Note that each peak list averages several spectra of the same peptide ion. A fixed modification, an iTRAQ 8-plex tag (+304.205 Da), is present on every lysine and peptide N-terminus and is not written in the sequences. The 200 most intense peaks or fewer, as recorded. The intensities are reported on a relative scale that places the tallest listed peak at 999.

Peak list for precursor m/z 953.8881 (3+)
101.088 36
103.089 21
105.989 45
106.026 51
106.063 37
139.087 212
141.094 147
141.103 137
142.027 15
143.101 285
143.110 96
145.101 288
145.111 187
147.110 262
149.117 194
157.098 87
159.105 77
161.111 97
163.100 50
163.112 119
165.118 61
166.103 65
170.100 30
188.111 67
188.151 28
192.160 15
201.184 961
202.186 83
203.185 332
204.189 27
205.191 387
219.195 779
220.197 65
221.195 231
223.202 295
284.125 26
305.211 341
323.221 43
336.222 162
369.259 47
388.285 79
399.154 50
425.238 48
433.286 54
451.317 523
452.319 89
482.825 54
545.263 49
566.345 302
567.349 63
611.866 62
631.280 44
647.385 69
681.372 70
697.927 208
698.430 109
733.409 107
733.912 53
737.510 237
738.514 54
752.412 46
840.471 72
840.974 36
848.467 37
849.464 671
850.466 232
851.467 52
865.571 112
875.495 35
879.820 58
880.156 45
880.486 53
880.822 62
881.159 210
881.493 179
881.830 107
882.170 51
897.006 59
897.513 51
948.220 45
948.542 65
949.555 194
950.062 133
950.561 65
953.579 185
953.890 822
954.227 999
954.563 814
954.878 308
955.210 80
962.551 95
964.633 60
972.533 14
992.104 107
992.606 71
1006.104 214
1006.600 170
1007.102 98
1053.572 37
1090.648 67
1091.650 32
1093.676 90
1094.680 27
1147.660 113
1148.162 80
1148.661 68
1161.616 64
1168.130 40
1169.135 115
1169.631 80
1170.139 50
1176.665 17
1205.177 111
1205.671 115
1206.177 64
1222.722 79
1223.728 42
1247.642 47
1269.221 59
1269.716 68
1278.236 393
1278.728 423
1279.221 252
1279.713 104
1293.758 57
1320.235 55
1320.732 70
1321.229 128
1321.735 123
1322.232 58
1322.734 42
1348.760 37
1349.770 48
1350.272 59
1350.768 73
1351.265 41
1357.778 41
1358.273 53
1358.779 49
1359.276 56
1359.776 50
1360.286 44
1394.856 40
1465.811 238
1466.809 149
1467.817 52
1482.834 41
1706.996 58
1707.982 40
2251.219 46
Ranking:
  KQVEEAGDKLPADDK: 99%
Calculated mass: 2858.6424 Da
From protein: Chaperone protein DnaK (dnaK, P0A6Y8)
Position in protein: 548-562
Taxon: Escherichia coli
Stretches of unproven order: G7-D8
Peak annotations: y1 451.317, y2 566.345, y3 681.372, y4 752.412, y5 849.464, y5++ 425.238, y6 962.551, y7 1394.856, y7++ 697.927, b1 737.510, b1++ 369.259, b2 865.571, b2++ 433.286, b3 964.633, b3++ 482.825, b4 1093.676, b5 1222.722, b5++ 611.866, b6 1293.758, b6++ 647.385, b8 1465.811, b8++ 733.409, b9++ 949.555, b10++ 1006.104, b13++ 1147.660, b14++ 1205.177, y11-NH3++ 875.495, y14-NH3++ 1053.572, precursor-NH3+++ 948.220, precursor+++ 953.890, internal PAD 284.125, internal PADD 399.154, tag ion 305.211, y1 iso1 452.319, y2 iso1 567.349, y7++ iso1 698.430, b8++ iso1 733.912, b1 iso1 738.514, y5 iso1 850.466, y5 iso2 851.467, precursor-NH3+++ iso1 948.542, b9++ iso1 950.062, b9++ iso2 950.561, precursor+++ iso1 954.227, precursor+++ iso2 954.563, b10++ iso1 1006.600, b10++ iso2 1007.102, b4 iso1 1094.680, b13++ iso1 1148.162, b13++ iso2 1148.661, b14++ iso1 1205.671, b14++ iso2 1206.177, b5 iso1 1223.728, b8 iso1 1466.809, b8 iso2 1467.817

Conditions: Sample origin: Escherichia coli. These are HCD spectra.